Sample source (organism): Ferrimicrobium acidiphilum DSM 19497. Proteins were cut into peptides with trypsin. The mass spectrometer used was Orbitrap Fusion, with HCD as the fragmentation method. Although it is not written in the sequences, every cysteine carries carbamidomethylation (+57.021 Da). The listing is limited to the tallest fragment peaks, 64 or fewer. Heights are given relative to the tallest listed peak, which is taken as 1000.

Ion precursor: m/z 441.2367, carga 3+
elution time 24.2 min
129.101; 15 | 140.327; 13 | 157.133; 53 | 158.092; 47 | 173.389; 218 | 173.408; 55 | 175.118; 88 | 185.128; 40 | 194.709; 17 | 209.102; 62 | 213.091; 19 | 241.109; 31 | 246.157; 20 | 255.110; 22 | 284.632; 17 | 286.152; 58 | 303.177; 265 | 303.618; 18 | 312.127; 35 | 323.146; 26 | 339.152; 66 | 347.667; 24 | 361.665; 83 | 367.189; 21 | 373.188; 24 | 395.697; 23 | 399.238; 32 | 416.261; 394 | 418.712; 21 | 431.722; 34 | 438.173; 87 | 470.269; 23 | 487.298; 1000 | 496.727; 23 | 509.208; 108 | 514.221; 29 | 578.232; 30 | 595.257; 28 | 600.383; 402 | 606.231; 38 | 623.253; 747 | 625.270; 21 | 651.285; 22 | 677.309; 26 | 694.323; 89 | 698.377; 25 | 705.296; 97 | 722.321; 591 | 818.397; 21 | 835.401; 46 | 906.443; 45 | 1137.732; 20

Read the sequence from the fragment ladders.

Given a precursor m/z of 441.2367 and a charge of 3+, the neutral mass equals 1320.688 Da.

y ions: C-terminus first, starting mass water plus a proton (19.018):
y1 175.118: +156.100 = R
y2 246.157: +71.039 = A
y3 303.177: +57.020 = G
y4 416.261: +113.084 = L/I
y5 487.298: +71.037 = A
y6 600.383: +113.085 = L/I
Step from the last y ion to MH+: 721.31 = a stretch that the mass alone does not identify

b ions read from the N-terminal end; the starting point is a proton (1.007):
b2 209.102: +208.095 = possibly A + H
b3 323.146: +114.044 = N
b4 438.173: +115.027 = D
b5 509.208: +71.035 = A
b6 623.253: +114.045 = N
b7 722.321: +99.068 = V
b8 835.401: +113.080 = L/I
b9 906.443: +71.042 = A

Putting the steps together: <gap 208.095>NDANVLALGAR. This is not a full sequence. I and L are not distinguished.

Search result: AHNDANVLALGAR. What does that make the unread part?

Gap 208.095 -> AH (208.096)
Total: 1320.690 Da calculated, 1320.688 Da from the precursor.

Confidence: secure
Labelled peaks: 487.298 -> y5 | 623.253 -> b6 | 722.321 -> b7 | 600.383 -> y6 | 416.261 -> y4 | 303.177 -> y3 | 509.208 -> b5 | 705.296 -> b7-17 | 694.323 -> a7 | 175.118 -> y1 | 438.173 -> b4 | 361.665 -> b7^2 | 209.102 -> b2 | 286.152 -> y3-17 | 157.133 -> internal LA-28 | 158.092 -> y1-17 | 835.401 -> b8 | 906.443 -> b9 | 185.128 -> internal LA | 606.231 -> b6-17 | 312.127 -> b6^2 | 399.238 -> y4-17 | 595.257 -> a6 | 323.146 -> b3 | 470.269 -> y5-17 | 255.110 -> b5^2 | 246.157 -> y2 | 303.618 -> b6-17^2